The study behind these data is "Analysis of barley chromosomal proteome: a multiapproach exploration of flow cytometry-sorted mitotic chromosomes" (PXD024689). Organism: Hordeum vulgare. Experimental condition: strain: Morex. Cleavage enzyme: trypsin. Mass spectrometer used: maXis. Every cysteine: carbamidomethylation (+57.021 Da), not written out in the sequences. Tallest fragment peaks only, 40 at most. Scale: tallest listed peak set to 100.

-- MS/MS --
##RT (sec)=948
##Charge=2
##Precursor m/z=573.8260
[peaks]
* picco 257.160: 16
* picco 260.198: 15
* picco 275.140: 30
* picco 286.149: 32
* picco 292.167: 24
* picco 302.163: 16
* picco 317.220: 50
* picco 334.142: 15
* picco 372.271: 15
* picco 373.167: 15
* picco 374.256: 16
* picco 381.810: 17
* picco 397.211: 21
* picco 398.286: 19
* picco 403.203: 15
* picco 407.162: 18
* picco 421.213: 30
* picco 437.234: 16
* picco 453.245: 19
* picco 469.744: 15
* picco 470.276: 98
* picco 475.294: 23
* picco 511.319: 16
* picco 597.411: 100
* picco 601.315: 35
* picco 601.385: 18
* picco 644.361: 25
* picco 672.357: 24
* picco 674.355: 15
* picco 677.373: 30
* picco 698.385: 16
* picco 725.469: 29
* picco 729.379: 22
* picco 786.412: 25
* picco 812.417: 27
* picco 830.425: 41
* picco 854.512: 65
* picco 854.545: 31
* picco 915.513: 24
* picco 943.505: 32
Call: RVVDMAGTLGK
Posterior probability: 0.99
Other candidates: none
Modifications: none; Molecular formula: C48H87N15O15S; Monoisotopic mass: 1145.6227 Da; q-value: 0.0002; Observed mass: 1145.637 Da; Order not fixed by the main ion series: R1-D4, G10-K11
Explained peaks:
  317.220 y(3)
  437.234 y(9)-H2O^2
  453.245 b(4)-NH3
  470.276 b(4)
  475.294 y(5)
  601.315 b(5)
  644.361 a(6)
  672.357 b(6)
  677.373 y(7)
  729.379 b(7)
  812.417 b(8)-H2O
  830.425 b(8)
  915.513 a(9)
  943.505 b(9)